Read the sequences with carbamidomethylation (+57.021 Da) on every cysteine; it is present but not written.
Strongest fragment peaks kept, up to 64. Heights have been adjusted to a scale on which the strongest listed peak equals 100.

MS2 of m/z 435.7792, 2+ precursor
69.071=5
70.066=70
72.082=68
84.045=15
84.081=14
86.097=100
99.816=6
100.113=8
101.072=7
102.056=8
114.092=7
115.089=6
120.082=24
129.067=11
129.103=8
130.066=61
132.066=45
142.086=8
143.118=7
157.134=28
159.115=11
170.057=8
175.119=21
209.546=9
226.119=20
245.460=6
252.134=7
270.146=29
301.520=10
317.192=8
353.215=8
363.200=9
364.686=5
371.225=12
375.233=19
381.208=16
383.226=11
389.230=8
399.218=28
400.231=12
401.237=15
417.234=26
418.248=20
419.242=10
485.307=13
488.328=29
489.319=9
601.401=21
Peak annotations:
| m/z | ion |
|---|---|
| 175.119 | y1 |
| 375.233 | y3 |
| 601.401 | y5 |
| 142.086 | b1 |
| 270.146 | b2 |
| 383.226 | b3 |
| 252.134 | b2-H2O |
| 114.092 | a1 |
| 84.045 | imm. Q-NH3 |
| 86.097 | imm. L/I |
| 101.072 | imm. Q |
Candidate: [Formyl]-LQILSLR
Estimated confidence: 90%
Alternatives: nothing close
Matched intensity: 27%; Bond coverage: 5 of 6; Source protein: Ras suppressor protein 1 (RSU1, Q15404); Position in protein: 159-165

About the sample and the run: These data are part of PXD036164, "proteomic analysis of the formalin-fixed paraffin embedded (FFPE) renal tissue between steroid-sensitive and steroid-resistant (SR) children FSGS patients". In terms of species, the sample is from Homo sapiens. The sample: material: kidney biopsy, formalin-fixed paraffin-embedded; clinical group: focal segmental glomerulosclerosis (children). Digestion was done with trypsin. Instrument: Q Exactive HF, HCD.